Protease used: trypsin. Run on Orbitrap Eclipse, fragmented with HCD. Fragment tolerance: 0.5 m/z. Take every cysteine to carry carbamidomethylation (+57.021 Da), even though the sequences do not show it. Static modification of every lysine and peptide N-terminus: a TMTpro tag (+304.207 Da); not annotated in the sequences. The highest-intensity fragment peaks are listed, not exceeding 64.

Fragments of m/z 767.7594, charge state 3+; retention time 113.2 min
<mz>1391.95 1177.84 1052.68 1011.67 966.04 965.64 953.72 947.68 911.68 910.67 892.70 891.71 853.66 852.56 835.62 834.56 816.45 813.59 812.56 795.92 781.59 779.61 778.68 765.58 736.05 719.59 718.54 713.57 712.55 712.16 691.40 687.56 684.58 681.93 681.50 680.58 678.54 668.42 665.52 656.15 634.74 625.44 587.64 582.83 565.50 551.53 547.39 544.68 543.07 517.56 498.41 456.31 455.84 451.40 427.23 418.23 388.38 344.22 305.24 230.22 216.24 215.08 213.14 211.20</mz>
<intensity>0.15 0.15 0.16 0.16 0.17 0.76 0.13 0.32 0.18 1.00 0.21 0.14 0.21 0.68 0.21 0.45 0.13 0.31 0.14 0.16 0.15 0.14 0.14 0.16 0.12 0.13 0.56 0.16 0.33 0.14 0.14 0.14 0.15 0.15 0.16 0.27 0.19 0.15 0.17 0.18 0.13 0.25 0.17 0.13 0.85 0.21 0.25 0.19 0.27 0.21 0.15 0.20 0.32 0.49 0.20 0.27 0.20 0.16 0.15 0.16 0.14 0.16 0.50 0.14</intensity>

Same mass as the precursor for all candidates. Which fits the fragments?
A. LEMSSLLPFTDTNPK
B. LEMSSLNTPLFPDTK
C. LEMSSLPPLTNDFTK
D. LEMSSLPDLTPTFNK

Answer: D

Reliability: firm
Marked peaks: 451.40: y1, 455.84: y5++, 547.39: b2, 565.50: y2, 678.54: b3, 687.56: b10-H2O++, 712.55: y3, 713.57: y3 isotope, 736.05: b11-H2O++, 765.58: b4, 812.56: y12++, 813.59: y4, 834.56: b5-H2O, 835.62: b5-H2O isotope, 852.56: b5, 853.66: b5 isotope, 910.67: y5, 911.68: y5 isotope, 947.68: b6-H2O, 965.64: b6, 1011.67: y6, 1177.84: b8, 1391.95: b10